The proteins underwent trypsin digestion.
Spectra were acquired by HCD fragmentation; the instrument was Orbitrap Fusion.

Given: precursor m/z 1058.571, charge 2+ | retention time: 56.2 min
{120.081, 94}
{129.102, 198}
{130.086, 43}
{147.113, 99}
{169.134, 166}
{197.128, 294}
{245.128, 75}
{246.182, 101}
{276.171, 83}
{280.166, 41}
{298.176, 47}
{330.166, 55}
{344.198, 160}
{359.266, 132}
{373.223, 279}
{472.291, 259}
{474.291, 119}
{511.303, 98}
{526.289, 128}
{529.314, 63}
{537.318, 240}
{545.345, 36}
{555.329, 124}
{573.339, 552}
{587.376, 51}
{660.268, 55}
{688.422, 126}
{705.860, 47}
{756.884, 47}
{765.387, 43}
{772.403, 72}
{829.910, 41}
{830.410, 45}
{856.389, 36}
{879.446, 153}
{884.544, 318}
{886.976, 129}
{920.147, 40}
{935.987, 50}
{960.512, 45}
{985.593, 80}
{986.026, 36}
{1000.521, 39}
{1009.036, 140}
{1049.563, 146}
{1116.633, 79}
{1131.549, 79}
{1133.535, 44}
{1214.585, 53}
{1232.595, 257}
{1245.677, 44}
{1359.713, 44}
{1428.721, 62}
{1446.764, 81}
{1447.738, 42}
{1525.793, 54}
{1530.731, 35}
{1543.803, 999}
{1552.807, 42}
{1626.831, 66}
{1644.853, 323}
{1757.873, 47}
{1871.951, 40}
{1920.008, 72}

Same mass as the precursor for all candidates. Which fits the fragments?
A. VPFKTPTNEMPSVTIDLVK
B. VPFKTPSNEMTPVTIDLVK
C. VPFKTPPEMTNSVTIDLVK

B, that is, VPFKTPSNEMTPVTIDLVK.

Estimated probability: 0.99
Peak identities: y14 1543.80, b5 573.34, y15 1644.85, y8 884.54, b2 197.13, int(PFK) 373.22, b4 472.29, b11 1232.60, y1-H2O 129.10, a2 169.13, b3 344.20, b16++ 879.45, precursor-H2O++ 1049.56, y18++ 1009.04, y3 359.27, y16++ 886.98, int(PVTID) 526.29, y6 688.42, b5-H2O 555.33, y4 474.29, y2 246.18, y1 147.11, Imm-F 120.08, int(FK) 276.17, y13 1446.76, y9 985.59, b10 1131.55, y10 1116.63, int(PF) 245.13, y14++ 772.40, y17 1920.01, y15-H2O 1626.83, b13 1428.72, int(PSNEMT) 660.27, int(TID) 330.17, y14-H2O 1525.79, b11-H2O 1214.59, y5 587.38, b17++ 935.99, int(TPV) 298.18, b13-H2O++ 705.86, b16 1757.87, y17++ 960.51, y11 1245.68, y12 1359.71, y1-NH3 130.09, b14++ 765.39, int(TPV-H2O) 280.17, a5 545.35